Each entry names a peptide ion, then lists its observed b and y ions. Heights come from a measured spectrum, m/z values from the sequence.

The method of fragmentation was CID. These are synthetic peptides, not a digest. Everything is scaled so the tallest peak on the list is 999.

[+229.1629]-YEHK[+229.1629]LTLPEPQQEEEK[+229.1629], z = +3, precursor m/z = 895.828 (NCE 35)
(376.276;314) = y1
(393.234;56) = b1
(505.318;101) = y2
(508.800;123) = b4++
(522.276;79) = b2
(558.790;258) = y7++
(565.342;202) = b5++
(615.866;528) = b6++
(623.312;11) = y8++
(634.361;191) = y3
(659.335;135) = b3
(671.838;146) = y9++
(672.408;819) = b7++
(720.934;90) = b8++
(728.380;67) = y10++
(763.404;135) = y4
(778.904;11) = y11++
(785.456;999) = b9++
(833.982;112) = b10++
(835.446;45) = y12++
(898.011;11) = b11++
(962.041;123) = b12++
(1014.075;90) = y13++
(1016.593;45) = b4
(1019.521;56) = y6
(1026.562;123) = b13++
(1082.604;191) = y14++
(1091.083;34) = b14++
(1116.573;629) = y7
(1129.677;45) = b5
(1147.126;112) = y15++
(1155.604;135) = b15++
(1230.725;79) = b6
(1245.616;45) = y8
(1342.669;640) = y9
(1343.809;595) = b7
(1455.753;112) = y10
(1556.801;45) = y11
(1569.904;146) = b9
(1669.885;34) = y12

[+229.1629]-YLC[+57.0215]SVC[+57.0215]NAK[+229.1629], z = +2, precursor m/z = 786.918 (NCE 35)
(376.276;461) = y1
(393.234;807) = b1
(447.313;269) = y2
(506.318;615) = b2
(561.356;307) = y3
(666.348;500) = b3
(721.386;845) = y4
(753.380;461) = b4
(820.455;307) = y5
(852.449;384) = b5
(907.487;577) = y6
(1012.479;230) = b6
(1067.518;999) = y7
(1126.522;346) = b7
(1180.602;884) = y8
(1197.559;307) = b8

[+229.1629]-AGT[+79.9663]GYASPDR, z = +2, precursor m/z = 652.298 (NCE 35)
(273.138;10) = y5++
(301.207;30) = b1
(358.229;30) = b2
(387.199;130) = y3
(473.687;10) = y8++
(474.231;220) = y4
(539.243;60) = b3
(545.268;160) = y5
(596.264;20) = b4
(708.331;30) = y6
(759.328;140) = b5
(765.353;999) = y7
(830.365;210) = b6
(917.397;20) = b7
(1003.388;20) = y9
(1129.476;170) = b9

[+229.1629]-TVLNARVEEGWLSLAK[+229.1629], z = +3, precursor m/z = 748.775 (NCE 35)
(331.218;122) = b1
(376.276;428) = y1
(430.286;184) = b2
(442.779;143) = b6++
(447.313;591) = y2
(492.314;61) = b7++
(543.370;367) = b3
(556.835;530) = b8++
(560.397;367) = y3
(621.356;754) = b9++
(647.429;999) = y4
(649.867;245) = b10++
(657.413;184) = b4
(728.450;510) = b5
(758.938;41) = y11++
(760.513;306) = y5
(794.456;82) = y12++
(799.449;734) = b12++
(842.965;714) = b13++
(851.478;204) = y13++
(884.552;41) = b6
(899.507;347) = b14++
(908.020;367) = y14++
(935.025;510) = b15++
(946.592;102) = y6
(957.554;530) = y15++
(1003.614;428) = y7
(1112.662;41) = b8
(1132.656;184) = y8
(1241.705;41) = b9
(1261.699;41) = y9
(1298.727;41) = b10
(1360.767;41) = y10
(1484.806;41) = b11
(1597.890;41) = b12

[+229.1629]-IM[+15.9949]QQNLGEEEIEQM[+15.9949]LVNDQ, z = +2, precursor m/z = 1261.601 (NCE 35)
(376.146;59) = y3
(475.215;59) = y4
(490.290;78) = b2
(588.299;137) = y5
(618.348;98) = b3
(735.334;196) = y6
(746.407;157) = b4
(860.450;314) = b5
(863.393;255) = y7
(973.534;666) = b6
(992.435;431) = y8
(1030.555;176) = b7
(1105.519;216) = y9
(1159.598;510) = b8
(1234.562;470) = y10
(1288.641;314) = b9
(1363.605;137) = y11
(1417.683;372) = b10
(1492.647;59) = y12
(1530.767;999) = b11
(1549.669;216) = y13
(1659.810;510) = b12
(1662.753;59) = y14
(1776.796;78) = y15
(1787.868;255) = b13
(1934.904;176) = b14

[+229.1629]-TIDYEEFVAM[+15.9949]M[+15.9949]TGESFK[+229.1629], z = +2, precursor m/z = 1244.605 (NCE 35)
(376.276;111) = y1
(559.329;999) = b3
(610.376;333) = y3
(722.392;111) = b4
(796.440;222) = y5
(851.435;444) = b5
(897.488;222) = y6
(980.477;777) = b6
(1044.523;222) = y7
(1127.546;999) = b7
(1191.559;222) = y8
(1226.614;888) = b8
(1262.596;222) = y9
(1297.651;777) = b9
(1444.687;333) = b10
(1508.733;111) = y11
(1929.881;222) = y14

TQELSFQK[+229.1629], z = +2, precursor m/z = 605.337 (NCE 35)
(230.114;260) = b2
(359.156;310) = b3
(369.721;10) = y4++
(376.276;649) = y1
(426.263;10) = y5++
(472.240;370) = b4
(490.784;110) = y6++
(504.334;809) = y2
(554.814;40) = y7++
(559.272;230) = b5
(651.403;629) = y3
(706.341;210) = b6
(738.435;999) = y4
(834.399;210) = b7
(851.519;380) = y5
(980.561;470) = y6

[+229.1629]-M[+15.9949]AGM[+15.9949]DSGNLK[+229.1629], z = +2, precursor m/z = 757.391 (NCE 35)
(376.276;130) = y1
(377.206;80) = b1
(448.243;40) = b2
(489.360;40) = y2
(505.264;20) = b3
(603.403;30) = y3
(652.300;50) = b4
(660.424;30) = y4
(747.456;999) = y5
(767.327;240) = b5
(854.359;20) = b6
(862.483;80) = y6
(911.380;20) = b7
(1009.519;30) = y7
(1025.423;30) = b8
(1066.540;60) = y8
(1137.577;90) = y9
(1138.507;100) = b9

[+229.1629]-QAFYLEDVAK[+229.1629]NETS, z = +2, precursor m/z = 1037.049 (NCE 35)
(358.229;200) = b1
(429.266;190) = b2
(546.790;10) = y8++
(576.334;340) = b3
(739.398;330) = b4
(749.385;20) = y11++
(807.441;200) = y5
(812.461;509) = b10++
(822.920;10) = y12++
(852.482;240) = b5
(858.438;10) = y13++
(869.482;420) = b11++
(878.478;320) = y6
(934.004;999) = b12++
(977.547;649) = y7
(981.524;330) = b6
(984.528;719) = b13++
(1092.573;260) = y8
(1096.551;679) = b7
(1195.620;200) = b8
(1221.616;240) = y9
(1266.657;140) = b9
(1334.700;230) = y10
(1497.763;210) = y11
(1623.915;10) = b10
(1644.832;80) = y12
(1715.869;120) = y13

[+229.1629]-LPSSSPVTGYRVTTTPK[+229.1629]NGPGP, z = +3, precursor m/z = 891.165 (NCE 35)
(343.254;120) = b1
(687.883;40) = b11++
(701.403;30) = b5
(798.467;10) = y6
(808.952;10) = y13++
(837.462;30) = y14++
(838.464;40) = b14++
(895.520;40) = y7
(897.524;20) = b7
(986.047;60) = y17++
(996.568;20) = y8
(998.572;20) = b8
(1029.563;30) = y18++
(1055.593;10) = b9
(1073.079;40) = y19++
(1097.615;20) = y9
(1116.144;10) = b17++
(1116.595;80) = y20++
(1165.121;999) = y21++
(1198.663;20) = y10
(1201.676;30) = b19++
(1250.202;40) = b20++
(1297.731;20) = y11

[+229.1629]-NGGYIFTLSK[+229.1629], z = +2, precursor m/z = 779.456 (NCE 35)
(344.213;200) = b1
(376.276;280) = y1
(401.235;130) = b2
(458.256;270) = b3
(463.308;579) = y2
(576.392;390) = y3
(621.319;859) = b4
(677.440;589) = y4
(734.403;709) = b5
(824.508;999) = y5
(881.472;450) = b6
(937.592;500) = y6
(982.520;330) = b7
(1095.604;220) = b8
(1100.655;140) = y7
(1157.677;130) = y8
(1182.636;180) = b9
(1214.698;300) = y9

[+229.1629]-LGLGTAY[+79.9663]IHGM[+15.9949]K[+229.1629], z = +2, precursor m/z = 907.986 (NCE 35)
(343.254;390) = b1
(376.276;719) = y1
(400.276;390) = b2
(513.360;869) = b3
(523.311;140) = y2
(537.256;30) = y6++
(570.381;380) = b4
(572.775;30) = y7++
(580.333;679) = y3
(618.323;20) = b9++
(646.834;80) = b10++
(651.809;190) = y9++
(671.429;420) = b5
(708.351;90) = y10++
(717.392;500) = y4
(720.351;60) = b11++
(736.862;280) = y11++
(742.466;300) = b6
(830.476;999) = y5
(985.496;400) = b7
(1073.505;210) = y6
(1098.580;470) = b8
(1144.542;290) = y7
(1235.639;909) = b9
(1245.590;170) = y8
(1292.660;220) = b10
(1302.611;649) = y9
(1415.696;150) = y10
(1439.696;420) = b11
(1472.717;310) = y11

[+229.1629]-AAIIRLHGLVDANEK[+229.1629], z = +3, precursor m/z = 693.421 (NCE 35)
(301.207;285) = b1
(372.244;190) = b2
(376.276;999) = y1
(377.760;333) = b5++
(434.303;95) = b6++
(485.328;238) = b3
(502.832;238) = b7++
(505.318;285) = y2
(531.343;285) = b8++
(537.803;143) = y8++
(587.885;476) = b9++
(598.413;190) = b4
(606.333;95) = y9++
(619.361;333) = y3
(637.419;571) = b10++
(662.875;333) = y10++
(694.932;95) = b11++
(730.451;380) = b12++
(754.514;143) = b5
(787.472;333) = b13++
(797.467;238) = y12++
(805.425;428) = y5
(851.994;666) = b14++
(854.009;190) = y13++
(867.598;190) = b6
(889.528;333) = y14++
(904.494;238) = y6
(1004.657;95) = b7
(1017.578;95) = y7
(1074.599;238) = y8
(1211.658;48) = y9
(1388.858;48) = b11

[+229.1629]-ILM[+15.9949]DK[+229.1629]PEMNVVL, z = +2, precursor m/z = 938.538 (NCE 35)
(343.254;60) = b1
(444.282;10) = y4
(456.338;40) = b2
(603.374;20) = b3
(637.355;20) = y9++
(651.381;100) = b7++
(710.872;20) = y10++
(716.901;100) = b8++
(718.401;280) = b4
(773.922;350) = b9++
(801.417;60) = y7
(823.457;999) = b10++
(872.991;829) = b11++
(1075.659;70) = b5
(1158.675;380) = y8
(1273.702;30) = y9
(1420.738;20) = y10
(1432.794;10) = b8
(1533.822;40) = y11